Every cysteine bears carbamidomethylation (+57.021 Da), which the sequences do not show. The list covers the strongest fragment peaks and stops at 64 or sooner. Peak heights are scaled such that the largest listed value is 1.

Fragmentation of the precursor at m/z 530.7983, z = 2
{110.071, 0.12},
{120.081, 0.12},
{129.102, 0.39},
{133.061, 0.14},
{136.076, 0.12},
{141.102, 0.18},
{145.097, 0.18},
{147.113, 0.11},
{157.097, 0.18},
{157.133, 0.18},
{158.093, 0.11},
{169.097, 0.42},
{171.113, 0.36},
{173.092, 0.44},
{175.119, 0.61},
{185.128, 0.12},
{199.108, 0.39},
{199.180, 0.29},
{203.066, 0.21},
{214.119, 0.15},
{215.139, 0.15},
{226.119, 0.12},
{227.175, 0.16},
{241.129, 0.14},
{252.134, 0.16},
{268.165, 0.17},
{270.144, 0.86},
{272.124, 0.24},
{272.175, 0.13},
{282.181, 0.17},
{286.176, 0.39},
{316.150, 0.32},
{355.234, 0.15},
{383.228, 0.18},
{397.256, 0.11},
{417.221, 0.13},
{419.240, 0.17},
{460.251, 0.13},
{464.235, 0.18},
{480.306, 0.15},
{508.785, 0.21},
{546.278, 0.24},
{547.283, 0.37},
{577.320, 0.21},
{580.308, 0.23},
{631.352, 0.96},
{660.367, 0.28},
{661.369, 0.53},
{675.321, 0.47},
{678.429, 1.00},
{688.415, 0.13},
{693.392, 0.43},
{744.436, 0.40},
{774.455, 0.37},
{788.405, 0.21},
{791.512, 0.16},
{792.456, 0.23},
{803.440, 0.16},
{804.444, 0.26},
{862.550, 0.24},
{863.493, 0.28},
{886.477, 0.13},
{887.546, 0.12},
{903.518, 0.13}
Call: TRDWTLLR
Assignment confidence: high
Modifications: none
Formula: C47H77N15O13
Theoretical neutral mass: 1059.5825 Da
Precursor mass error: -0.5 ppm
Explained intensity: 8%
Cleavages seen: 3 of 7
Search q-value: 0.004
Protein's organism: Phaffia rhodozyma
Order not shown by the fragments: T1-R2, W4-L7
Matched peaks:
* 158.093 = y1-NH3
* 175.119 = y1
* 241.129 = b2-NH3
* 688.415 = y5
* 803.440 = y6
* 886.477 = b7
Further peaks fit a co-eluting peptide: TPALPLAHIK, 2+, precursor 530.83. Ions: y1 147.113, b2 199.108, b3 270.144, b4 383.228, y3 397.256, y6 678.429, y7 791.512, y8 862.550

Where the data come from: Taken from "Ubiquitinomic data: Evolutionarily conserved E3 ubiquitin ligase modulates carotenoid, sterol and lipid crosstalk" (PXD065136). Organism: Phaffia rhodozyma. Experimental condition: strain: CBS 6938; material: cells; time: 12 h culture; extract: K-ε-GG ubiquitin remnant peptide enrichment. The proteins were cleaved with trypsin. Instrument: Q Exactive HF-X (fragmentation by HCD).